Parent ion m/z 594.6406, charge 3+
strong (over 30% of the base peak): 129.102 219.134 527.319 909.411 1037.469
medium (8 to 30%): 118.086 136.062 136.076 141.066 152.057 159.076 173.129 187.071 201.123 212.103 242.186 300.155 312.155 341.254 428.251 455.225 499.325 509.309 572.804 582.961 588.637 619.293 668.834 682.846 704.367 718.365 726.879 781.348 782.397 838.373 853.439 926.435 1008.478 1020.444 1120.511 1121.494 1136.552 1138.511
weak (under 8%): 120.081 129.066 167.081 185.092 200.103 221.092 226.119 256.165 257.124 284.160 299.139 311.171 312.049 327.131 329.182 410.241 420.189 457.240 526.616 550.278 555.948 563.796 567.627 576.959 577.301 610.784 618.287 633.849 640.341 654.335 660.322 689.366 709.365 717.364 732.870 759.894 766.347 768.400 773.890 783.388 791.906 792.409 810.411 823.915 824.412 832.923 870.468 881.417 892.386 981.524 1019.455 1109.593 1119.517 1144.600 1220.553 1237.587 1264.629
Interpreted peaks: y1 at 118.086; y2 at 219.134; b2 at 187.071; b3 at 300.155; b4 at 428.251; b5 at 527.319; b8 at 853.439; b10 at 1144.600; b10²⁺ at 572.804; b11²⁺ at 654.335; b12²⁺ at 682.846; b13²⁺ at 718.365; b14²⁺ at 782.397; b15²⁺ at 832.923; y2-H2O at 201.123; y3-H2O at 329.182; y5-H2O at 457.240; y11-H2O at 1237.587; y11-H2O²⁺ at 619.293; y12-H2O²⁺ at 668.834; b4-H2O at 410.241; b5-H2O at 509.309; b10-H2O²⁺ at 563.796; b13-H2O²⁺ at 709.365; b15-H2O²⁺ at 823.915; b15-NH3²⁺ at 824.412; a2 at 159.076; a5 at 499.325; precursor-H2O³⁺ at 588.637; internal-GA at 129.066; internal-AQ at 200.103; internal-PN at 212.103; internal-YG at 221.092; internal-LK at 242.186; internal-GAQ at 257.124; internal-YY-CO at 299.139; internal-VPN at 311.171; internal-YY at 327.131; internal-LKV at 341.254; internal-YGAQ at 420.189; internal-PNDK at 455.225; internal-PNDKY at 618.287; internal-PNDKYY at 781.348; imm. Y at 136.076
Rank 1: GELKVPNDKYYGAQTV [near certain, 99%]
PTMs: none
Molecular formula: C80H124N20O26
Calculated mass: 1780.8996 Da
Explained intensity: 55%
Bond coverage: 11 of 15
Source protein: Fumarate hydratase, mitochondrial (FH, P07954)
Position in protein: 58-73
Protein's organism: Homo sapiens
Observed mass: 1780.900 Da
Residues the ladder does not order: G1-E2, P6-D8, K9-Y10

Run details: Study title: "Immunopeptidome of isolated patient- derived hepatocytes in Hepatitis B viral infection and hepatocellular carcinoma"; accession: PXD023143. The sample under study is from Homo sapiens. The sample: extract: HLA-I bound peptides (immunoprecipitation). The peptides were analyzed without enzymatic digestion. MS/MS on Orbitrap Fusion Lumos, fragmentation by HCD.